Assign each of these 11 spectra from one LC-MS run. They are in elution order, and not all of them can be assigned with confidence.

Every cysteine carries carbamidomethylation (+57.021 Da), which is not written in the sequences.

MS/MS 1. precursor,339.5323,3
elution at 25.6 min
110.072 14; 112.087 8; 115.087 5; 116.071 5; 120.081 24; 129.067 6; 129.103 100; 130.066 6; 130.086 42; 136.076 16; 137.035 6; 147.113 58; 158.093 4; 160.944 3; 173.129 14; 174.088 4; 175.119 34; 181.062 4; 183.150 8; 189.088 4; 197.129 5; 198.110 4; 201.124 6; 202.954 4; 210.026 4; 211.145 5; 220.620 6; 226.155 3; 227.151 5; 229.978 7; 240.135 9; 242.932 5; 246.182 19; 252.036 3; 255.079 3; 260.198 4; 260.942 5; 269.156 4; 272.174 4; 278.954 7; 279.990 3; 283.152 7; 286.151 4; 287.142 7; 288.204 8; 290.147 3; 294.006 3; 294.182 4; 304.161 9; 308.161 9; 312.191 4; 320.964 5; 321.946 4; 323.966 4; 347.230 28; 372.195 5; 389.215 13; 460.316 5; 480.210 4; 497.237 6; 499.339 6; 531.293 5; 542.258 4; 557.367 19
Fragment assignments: y1 +K at 147.113, y2 +V at 246.182, y3 +T at 347.230, y4 +I at 460.316, y5 +P at 557.367, y7 3+ +EK at 272.174, y1-H2O at 129.103, y1-NH3 at 130.086, a2 at 174.088, int PIT-H2O at 294.182, int PIT at 312.191
Interpretation: NSEKPITVK via the M+1 peak
Assignment confidence: 99%
Theoretical neutral mass: 1014.5710 Da | Bonds covered: 6 of 8

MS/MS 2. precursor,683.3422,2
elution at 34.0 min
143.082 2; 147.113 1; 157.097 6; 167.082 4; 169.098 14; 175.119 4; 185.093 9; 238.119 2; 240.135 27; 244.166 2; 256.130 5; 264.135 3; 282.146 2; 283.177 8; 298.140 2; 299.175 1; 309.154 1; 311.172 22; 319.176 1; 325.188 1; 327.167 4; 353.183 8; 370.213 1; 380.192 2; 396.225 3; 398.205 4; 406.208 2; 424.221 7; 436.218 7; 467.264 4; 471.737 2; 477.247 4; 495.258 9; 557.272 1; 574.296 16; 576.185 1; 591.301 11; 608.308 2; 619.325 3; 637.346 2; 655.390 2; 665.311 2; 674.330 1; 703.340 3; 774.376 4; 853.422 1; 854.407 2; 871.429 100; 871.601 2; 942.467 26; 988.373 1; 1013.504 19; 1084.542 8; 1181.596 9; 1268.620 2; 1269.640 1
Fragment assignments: y1 +R at 175.119, y3 +SG at 319.176, y4 +S at 406.208, y5 +A at 477.247, y6 +P at 574.296, y7 +E at 703.340, y8 +A at 774.376, y9 +P at 871.429, y9 2+ at 436.218, y10 +A at 942.467, y10 2+ at 471.737, y11 +A at 1013.504, y12 +A at 1084.542, y13 +P at 1181.596, y13 2+ at 591.301, y14 +S at 1268.620, b2 +PS at 185.093, b3 +P at 282.146, b4 +A at 353.183, b5 +A at 424.221, b6 +A at 495.258, y6-NH3 at 557.272, y9-H2O at 853.422, y9-NH3 at 854.407, b2-H2O at 167.082, b3-H2O at 264.135, a2 at 157.097, a4 at 325.188, a5 at 396.225, a6 at 467.264, int AA at 143.082, int PA at 169.098, int SPA-H2O at 238.119, int PAA at 240.135, int SPA at 256.130, int PAE at 298.140, int PAAA at 311.172, int SPAA at 327.167
Interpretation: PSPAAAPAEPASSGR
Assignment confidence: 99%
Theoretical neutral mass: 1364.6684 Da | Precursor error: +1.0 ppm | Bonds covered: 13 of 14

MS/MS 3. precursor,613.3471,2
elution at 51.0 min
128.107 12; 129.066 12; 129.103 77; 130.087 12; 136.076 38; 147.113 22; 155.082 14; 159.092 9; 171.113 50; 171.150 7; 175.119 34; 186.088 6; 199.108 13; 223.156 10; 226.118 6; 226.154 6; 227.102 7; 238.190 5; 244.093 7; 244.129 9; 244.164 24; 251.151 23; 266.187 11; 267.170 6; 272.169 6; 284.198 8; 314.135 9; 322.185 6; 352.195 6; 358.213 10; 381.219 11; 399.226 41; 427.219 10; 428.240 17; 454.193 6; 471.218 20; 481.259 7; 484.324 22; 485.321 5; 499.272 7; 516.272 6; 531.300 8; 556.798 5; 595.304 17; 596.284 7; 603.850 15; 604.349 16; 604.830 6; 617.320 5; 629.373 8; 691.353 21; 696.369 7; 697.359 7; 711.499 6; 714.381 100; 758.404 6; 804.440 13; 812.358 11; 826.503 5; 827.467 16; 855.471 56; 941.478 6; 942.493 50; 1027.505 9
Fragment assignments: y1 +K at 147.113, y2 +P at 244.164, y3 +N at 358.213, y5 +SA at 516.272, y6 +T at 617.320, y7 +P at 714.381, y8 +I at 827.467, y9 +D at 942.493, b2 +[Acetyl]-LK at 284.198, b3 +D at 399.226, y1-H2O at 129.103, y1-NH3 at 130.087, y2-H2O at 226.154, y7-H2O at 696.369, y7-NH3 at 697.359, b2-H2O at 266.187, b2-NH3 at 267.170, b3-H2O at 381.219, a1 at 128.107, precursor-H2O 2+ at 604.349, precursor-NH3 2+ at 604.830, int DIPT at 427.219, int PTSAN at 471.218
Interpretation: [Acetyl]-LKDIPTSANPK
Assignment confidence: 75%
Close rivals: LK[Acetyl]DIPTSANPK, 15%
Same sequence; the site is what is uncertain.

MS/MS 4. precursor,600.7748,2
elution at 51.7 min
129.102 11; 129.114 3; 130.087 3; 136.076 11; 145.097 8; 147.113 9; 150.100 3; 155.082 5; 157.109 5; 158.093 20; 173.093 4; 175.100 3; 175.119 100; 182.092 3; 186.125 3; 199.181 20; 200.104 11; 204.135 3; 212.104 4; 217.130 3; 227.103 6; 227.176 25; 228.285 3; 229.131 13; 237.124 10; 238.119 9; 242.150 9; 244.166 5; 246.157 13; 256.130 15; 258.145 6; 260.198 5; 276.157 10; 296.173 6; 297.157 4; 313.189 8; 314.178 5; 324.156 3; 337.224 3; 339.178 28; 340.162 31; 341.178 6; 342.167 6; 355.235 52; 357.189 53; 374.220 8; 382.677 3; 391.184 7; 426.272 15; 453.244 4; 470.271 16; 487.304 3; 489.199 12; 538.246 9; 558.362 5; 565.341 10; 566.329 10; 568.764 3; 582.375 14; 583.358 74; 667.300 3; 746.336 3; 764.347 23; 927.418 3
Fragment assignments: y1 +K at 147.113, y2 +E at 276.157, y3 +N[Deamidated] at 391.184, y4 +F at 538.246, y5 +E at 667.300, y6 +P at 764.347, y6 2+ at 382.677, y7 +Y at 927.418, b2 +AT at 173.093, y1-H2O at 129.102, y1-NH3 at 130.087, y2-H2O at 258.145, y6-H2O at 746.336, b2-H2O at 155.082, b3-H2O at 256.130, a2 at 145.097, immonium Y at 136.076
Interpretation: ATTYPEFN[Deamidated]EK
Assignment confidence: 99%
Theoretical neutral mass: 1199.5346 Da | Precursor error: +0.3 ppm | Bonds covered: 8 of 9

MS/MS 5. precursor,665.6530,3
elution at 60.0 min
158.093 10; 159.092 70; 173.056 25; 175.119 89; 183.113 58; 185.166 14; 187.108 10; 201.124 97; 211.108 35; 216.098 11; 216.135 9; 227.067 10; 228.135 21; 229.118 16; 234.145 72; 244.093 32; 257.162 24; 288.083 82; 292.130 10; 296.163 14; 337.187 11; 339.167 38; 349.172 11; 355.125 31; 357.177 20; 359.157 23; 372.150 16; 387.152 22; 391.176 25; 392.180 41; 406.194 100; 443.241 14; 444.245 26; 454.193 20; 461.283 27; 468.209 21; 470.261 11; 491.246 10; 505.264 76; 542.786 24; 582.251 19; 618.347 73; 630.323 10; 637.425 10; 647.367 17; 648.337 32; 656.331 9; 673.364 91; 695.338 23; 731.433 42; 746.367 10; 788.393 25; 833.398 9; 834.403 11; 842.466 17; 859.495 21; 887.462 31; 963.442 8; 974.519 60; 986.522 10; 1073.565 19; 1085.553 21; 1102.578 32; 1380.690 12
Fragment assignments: y1 +R at 175.119, y4 +GTK at 461.283, y6 +PD at 673.364, y6 2+ at 337.187, y7 +D at 788.393, y8 +V at 887.462, y9 +V at 986.522, y10 +S at 1073.565, y13 +GSY at 1380.690, b2 +DG at 173.056, b3 +D at 288.083, b4 +V at 387.152, y1-NH3 at 158.093, y6-NH3 at 656.331, y14-NH3 2+ at 746.367, b5-H2O at 468.209, a4 at 359.157
Interpretation: DGDVVQGSYSVVDPDGTKR via the M+1 peak
Assignment confidence: 95%
Theoretical neutral mass: 1992.9389 Da | Bonds covered: 11 of 18

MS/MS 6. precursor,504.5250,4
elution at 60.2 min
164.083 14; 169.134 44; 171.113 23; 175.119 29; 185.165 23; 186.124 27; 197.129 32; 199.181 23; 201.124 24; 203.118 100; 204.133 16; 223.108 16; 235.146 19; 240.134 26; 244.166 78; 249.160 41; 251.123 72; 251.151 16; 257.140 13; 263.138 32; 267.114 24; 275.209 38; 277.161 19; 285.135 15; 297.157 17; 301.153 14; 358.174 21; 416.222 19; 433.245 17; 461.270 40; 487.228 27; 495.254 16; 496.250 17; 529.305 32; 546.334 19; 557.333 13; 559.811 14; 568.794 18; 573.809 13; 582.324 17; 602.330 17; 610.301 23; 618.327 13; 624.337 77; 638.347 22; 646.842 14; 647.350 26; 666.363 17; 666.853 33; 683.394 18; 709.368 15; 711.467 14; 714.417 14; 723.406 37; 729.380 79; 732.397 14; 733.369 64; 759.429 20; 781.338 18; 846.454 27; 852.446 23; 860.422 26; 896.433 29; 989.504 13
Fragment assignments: y2 +KK at 275.209, y4 +GE at 461.270, y5 +Y at 624.337, y6 +V at 723.406, y7 +E at 852.446, y8 +H at 989.504, y8 2+ at 495.254, y9 2+ +F at 568.794, y10 2+ +V at 618.327, y11 2+ +P at 666.853, b1 +[Acetyl]-K at 171.113, b3 +YV at 433.245, b4 +L at 546.334, b5 +H at 683.394, b9 2+ at 582.324, b10 2+ +E at 646.842, b3-NH3 at 416.222, b4-NH3 at 529.305, b5-NH3 at 666.363, b9-NH3 2+ at 573.809, int PVFHE at 610.301, int PVFHEV at 709.368
Interpretation: [Acetyl]-KYVLHPVFHEVYGEKK
Assignment confidence: 90%
Theoretical neutral mass: 2014.0676 Da | Precursor error: +1.6 ppm | Bonds covered: 12 of 15

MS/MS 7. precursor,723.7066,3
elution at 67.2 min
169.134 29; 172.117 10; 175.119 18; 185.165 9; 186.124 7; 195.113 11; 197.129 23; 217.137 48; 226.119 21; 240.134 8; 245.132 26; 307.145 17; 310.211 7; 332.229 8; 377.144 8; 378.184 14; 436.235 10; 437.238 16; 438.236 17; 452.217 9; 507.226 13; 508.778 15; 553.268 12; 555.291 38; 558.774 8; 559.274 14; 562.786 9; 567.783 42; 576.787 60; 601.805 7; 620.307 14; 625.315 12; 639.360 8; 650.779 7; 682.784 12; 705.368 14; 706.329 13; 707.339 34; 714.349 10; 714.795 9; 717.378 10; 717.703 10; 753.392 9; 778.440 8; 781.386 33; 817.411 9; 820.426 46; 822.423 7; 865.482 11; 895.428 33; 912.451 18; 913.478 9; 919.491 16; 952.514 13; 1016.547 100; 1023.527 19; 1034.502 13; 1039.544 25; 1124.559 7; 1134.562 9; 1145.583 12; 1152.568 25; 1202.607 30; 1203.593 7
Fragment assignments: y2 +CK at 307.145, y3 +A at 378.184, y4 +E at 507.226, y5 +L at 620.307, y6 +S at 707.339, y7 +L at 820.426, y8 +V at 919.491, y9 +P at 1016.547, y9 2+ at 508.778, y10 +E at 1145.583, precursor-H2O 3+ at 717.703, int PVL at 310.211
Interpretation: [Carbamyl]-IRNEPENKEPVLSLEACK
Assignment confidence: 50%
Close rivals: IRNEPENK[Carbamyl]EPVLSLEACK, 25%
Same sequence; the site is what is uncertain.

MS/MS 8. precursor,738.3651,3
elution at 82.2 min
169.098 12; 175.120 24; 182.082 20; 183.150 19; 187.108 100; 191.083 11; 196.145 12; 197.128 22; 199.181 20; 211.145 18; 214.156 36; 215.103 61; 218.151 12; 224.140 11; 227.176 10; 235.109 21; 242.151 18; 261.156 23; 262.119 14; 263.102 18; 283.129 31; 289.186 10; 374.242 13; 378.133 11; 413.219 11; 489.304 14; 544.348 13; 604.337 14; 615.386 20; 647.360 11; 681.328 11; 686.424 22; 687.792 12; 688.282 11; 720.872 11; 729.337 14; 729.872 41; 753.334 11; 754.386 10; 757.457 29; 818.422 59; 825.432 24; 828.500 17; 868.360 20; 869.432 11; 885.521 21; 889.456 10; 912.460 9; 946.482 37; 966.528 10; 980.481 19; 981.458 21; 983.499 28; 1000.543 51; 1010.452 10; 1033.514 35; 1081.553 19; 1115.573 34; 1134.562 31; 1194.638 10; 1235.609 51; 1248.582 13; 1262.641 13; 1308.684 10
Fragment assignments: y2 +AK at 218.151, y3 +A at 289.186, y5 +TV at 489.304, y6 +N[Deamidated] at 604.337, y9 +FSK at 966.528, y10 +D at 1081.553, y11 +I at 1194.638, y12 +N at 1308.684, y16 2+ at 869.432, b2 +DV at 215.103, a2 at 187.108
Interpretation: DVFNSDVQNIDFSKN[Deamidated]TVAAK
Assignment confidence: 98%
Theoretical neutral mass: 2212.0648 Da | Precursor error: +3.9 ppm | Bonds covered: 10 of 19

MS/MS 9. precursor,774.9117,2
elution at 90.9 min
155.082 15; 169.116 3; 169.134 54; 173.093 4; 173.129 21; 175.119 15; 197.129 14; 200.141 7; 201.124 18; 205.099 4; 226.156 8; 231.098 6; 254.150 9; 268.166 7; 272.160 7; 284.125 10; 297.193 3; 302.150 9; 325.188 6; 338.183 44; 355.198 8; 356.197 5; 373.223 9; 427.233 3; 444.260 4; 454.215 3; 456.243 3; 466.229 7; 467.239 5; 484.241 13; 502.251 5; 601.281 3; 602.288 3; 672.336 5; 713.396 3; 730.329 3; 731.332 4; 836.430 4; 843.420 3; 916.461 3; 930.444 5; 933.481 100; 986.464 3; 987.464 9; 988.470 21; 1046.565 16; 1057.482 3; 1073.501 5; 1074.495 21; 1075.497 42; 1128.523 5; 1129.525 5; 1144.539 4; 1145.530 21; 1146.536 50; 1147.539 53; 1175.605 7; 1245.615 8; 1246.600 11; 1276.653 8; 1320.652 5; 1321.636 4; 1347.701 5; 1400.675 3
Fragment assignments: y1 +R at 175.119, y7 at 836.430, y8 +P at 933.481, y8 2+ at 467.239, y9 +I at 1046.565, y10 +E at 1175.605, y11 +T at 1276.653, y12 +A at 1347.701, b2 +SL at 201.124, b3 +A at 272.160, b5 +TE at 502.251, y4-H2O at 444.260, y8-NH3 at 916.461, b3-H2O at 254.150, b4-H2O at 355.198, b5-H2O at 484.241, a2 at 173.129
Interpretation: SLATEIPSTWSVTR via the M+1 peak
Assignment confidence: 99%
Theoretical neutral mass: 1546.7991 Da | Bonds covered: 7 of 13

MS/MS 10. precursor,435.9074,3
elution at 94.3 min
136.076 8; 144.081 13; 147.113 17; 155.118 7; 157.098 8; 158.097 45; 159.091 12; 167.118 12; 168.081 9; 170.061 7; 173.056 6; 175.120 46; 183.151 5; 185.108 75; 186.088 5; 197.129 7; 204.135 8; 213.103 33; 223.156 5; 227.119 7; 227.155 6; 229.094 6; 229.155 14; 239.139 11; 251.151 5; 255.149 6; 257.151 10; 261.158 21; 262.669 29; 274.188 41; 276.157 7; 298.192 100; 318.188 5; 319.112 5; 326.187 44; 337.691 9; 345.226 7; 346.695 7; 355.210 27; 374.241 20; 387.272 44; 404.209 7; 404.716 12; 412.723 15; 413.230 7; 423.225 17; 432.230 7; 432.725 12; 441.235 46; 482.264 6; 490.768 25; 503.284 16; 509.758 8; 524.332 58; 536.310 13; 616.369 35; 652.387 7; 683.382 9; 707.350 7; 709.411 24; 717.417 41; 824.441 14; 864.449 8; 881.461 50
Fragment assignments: none
Interpretation: none found

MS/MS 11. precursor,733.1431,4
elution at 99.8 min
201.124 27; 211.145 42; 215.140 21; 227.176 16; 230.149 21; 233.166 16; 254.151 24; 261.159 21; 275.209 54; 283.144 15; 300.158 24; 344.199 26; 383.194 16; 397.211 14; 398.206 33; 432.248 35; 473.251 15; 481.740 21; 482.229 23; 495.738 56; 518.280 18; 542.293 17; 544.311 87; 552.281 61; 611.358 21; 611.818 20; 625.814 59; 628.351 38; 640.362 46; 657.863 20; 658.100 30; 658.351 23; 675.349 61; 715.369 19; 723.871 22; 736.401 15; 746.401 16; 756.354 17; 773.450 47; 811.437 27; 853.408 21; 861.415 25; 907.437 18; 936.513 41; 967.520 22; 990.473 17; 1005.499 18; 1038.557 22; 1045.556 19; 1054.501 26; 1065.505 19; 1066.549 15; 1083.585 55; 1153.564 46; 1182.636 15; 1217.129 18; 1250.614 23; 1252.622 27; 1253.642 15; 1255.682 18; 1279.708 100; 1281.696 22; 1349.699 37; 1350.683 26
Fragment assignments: y2 +KK at 275.209, y5 +PGD at 544.311, y7 +TK at 773.450, y8 +Y at 936.513, y9 +F at 1083.585, y9 2+ at 542.293, y10 +V at 1182.636, y11 +P at 1279.708, y11 2+ at 640.362, y21 3+ at 811.437, b3 +ADL at 300.158, b4 +P at 397.211, y9-NH3 at 1066.549, int PVG at 254.151, int FVP at 344.199, int PVGE at 383.194, int KPGD at 398.206, int PVFYTK at 736.401
Interpretation: ADLPVGENLQDHLFVPVFYTKPGDKK via the M+2 peak
Assignment confidence: 85%
Theoretical neutral mass: 2926.5229 Da | Bonds covered: 10 of 25

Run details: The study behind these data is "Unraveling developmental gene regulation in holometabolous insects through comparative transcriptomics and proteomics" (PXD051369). Material from Bombyx mori was analysed. Sample conditions: material: whole animal; time: pupa, day 3 post-pupation; stage: pupa. The enzyme used for digestion was trypsin. Tandem mass spectra were obtained on Orbitrap Exploris 480 by means of HCD fragmentation.